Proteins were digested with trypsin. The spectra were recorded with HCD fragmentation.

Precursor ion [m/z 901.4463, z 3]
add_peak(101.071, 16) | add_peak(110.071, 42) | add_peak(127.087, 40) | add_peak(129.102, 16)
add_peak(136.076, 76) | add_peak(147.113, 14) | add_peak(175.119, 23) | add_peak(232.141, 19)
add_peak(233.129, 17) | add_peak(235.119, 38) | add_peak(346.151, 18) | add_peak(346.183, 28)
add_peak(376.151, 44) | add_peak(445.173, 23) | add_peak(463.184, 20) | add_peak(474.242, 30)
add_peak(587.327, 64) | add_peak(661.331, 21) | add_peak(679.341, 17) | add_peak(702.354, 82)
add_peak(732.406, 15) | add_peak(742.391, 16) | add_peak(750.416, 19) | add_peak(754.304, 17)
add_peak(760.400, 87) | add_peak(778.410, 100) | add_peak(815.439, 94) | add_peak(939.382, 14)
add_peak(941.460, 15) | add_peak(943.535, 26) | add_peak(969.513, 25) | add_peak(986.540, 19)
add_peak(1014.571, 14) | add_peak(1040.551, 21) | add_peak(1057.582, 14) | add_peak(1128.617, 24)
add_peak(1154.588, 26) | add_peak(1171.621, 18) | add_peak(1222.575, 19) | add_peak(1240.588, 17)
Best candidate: HPEITTVPYDSYQNAK(carb)LDLQNGR, probability 0.90
Mods: carbamylation on K16
Calculated monoisotopic mass: 2701.3096 Da
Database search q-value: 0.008
Observed mass: 2701.317 Da
Ions assigned:
add_peak(101.071, 16) = imm Q | add_peak(110.071, 42) = imm H | add_peak(127.087, 40) = ? | add_peak(129.102, 16) = ?
add_peak(136.076, 76) = imm Y | add_peak(147.113, 14) = ? | add_peak(175.119, 23) = y1 | add_peak(232.141, 19) = y2
add_peak(233.129, 17) = ? | add_peak(235.119, 38) = b2 | add_peak(346.151, 18) = b3-H2O | add_peak(346.183, 28) = y3
add_peak(376.151, 44) = internal PYD | add_peak(445.173, 23) = ? | add_peak(463.184, 20) = internal PYDS | add_peak(474.242, 30) = y4
add_peak(587.327, 64) = y5 | add_peak(661.331, 21) = b6-H2O | add_peak(679.341, 17) = b6 | add_peak(702.354, 82) = y6
add_peak(732.406, 15) = ? | add_peak(742.391, 16) = ? | add_peak(750.416, 19) = a7 | add_peak(754.304, 17) = internal PYDSYQ
add_peak(760.400, 87) = b7-H2O | add_peak(778.410, 100) = b7 | add_peak(815.439, 94) = y7 | add_peak(939.382, 14) = ?
add_peak(941.460, 15) = ? | add_peak(943.535, 26) = ? | add_peak(969.513, 25) = y8-NH3 | add_peak(986.540, 19) = y8
add_peak(1014.571, 14) = ? | add_peak(1040.551, 21) = y9-NH3 | add_peak(1057.582, 14) = y9 | add_peak(1128.617, 24) = ?
add_peak(1154.588, 26) = y10-NH3 | add_peak(1171.621, 18) = y10 | add_peak(1222.575, 19) = b11-H2O | add_peak(1240.588, 17) = b11